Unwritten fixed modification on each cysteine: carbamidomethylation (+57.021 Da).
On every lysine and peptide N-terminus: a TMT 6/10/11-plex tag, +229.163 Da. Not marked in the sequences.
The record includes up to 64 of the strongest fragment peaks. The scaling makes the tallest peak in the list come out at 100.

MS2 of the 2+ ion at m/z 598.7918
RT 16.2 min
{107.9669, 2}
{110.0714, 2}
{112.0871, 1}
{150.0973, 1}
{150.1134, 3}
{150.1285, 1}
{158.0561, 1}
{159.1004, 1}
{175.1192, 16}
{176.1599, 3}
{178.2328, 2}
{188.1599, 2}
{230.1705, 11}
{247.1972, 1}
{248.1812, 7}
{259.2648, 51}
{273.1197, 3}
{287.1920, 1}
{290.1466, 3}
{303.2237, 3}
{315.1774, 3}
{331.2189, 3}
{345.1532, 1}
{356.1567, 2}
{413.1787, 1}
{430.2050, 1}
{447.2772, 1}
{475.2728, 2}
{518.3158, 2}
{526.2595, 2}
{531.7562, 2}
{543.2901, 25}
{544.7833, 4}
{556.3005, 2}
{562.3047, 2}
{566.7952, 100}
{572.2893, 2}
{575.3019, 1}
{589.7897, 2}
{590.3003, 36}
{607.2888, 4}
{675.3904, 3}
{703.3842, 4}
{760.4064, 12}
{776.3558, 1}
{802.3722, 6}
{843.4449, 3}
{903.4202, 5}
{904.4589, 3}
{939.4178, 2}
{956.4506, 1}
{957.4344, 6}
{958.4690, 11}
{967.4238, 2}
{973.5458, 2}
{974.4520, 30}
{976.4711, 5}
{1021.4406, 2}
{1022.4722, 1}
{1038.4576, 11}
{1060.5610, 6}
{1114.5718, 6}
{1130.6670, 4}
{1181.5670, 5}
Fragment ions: 175.1192 is y1, 290.1466 is y2, 607.2888 is y5, 331.2189 is b1, 475.2728 is b3, 590.3003 is b4, 703.3842 is b5, 760.4064 is b6, 1022.4722 is b8, 273.1197 is y2-NH3, 430.2050 is y4-CH4SO, 543.2901 is y5-CH4SO, 802.3722 is y8-CH4SO, 572.2893 is b4-H2O, 843.4449 is b7-CH4SO, 958.4690 is b8-CH4SO, 303.2237 is a1, 447.2772 is a3, 562.3047 is a4, 675.3904 is a5, 566.7952 is p-CH4SO^2, 589.7897 is p-H2O^2, 112.0871 is imm. R-NH3, 230.1705 is cleaved tag
Sequence: TGSDLGM(+15.99)DR
Assignment confidence: 0.99
Could also be: nothing close
Chemical formula: C44[13C]4H82N13[15N]O19S; Precursor error: -1.3 ppm; Share of listed intensity explained: 58%; Bonds covered: 7 of 8; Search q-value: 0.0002; Protein match: Uridylate kinase (pyrH, O31749); Order not shown by the fragments: G2-S3

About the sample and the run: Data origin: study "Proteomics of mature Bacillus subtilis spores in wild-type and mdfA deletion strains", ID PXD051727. The sample analysed here came from Bacillus subtilis PY79. Recorded for this sample: strain: PY79; material: mature spores; extract: high pH reversed-phase peptide fraction; fraction: 4. Proteins were cut into peptides with trypsin. What were the spectra measured on? Orbitrap Fusion.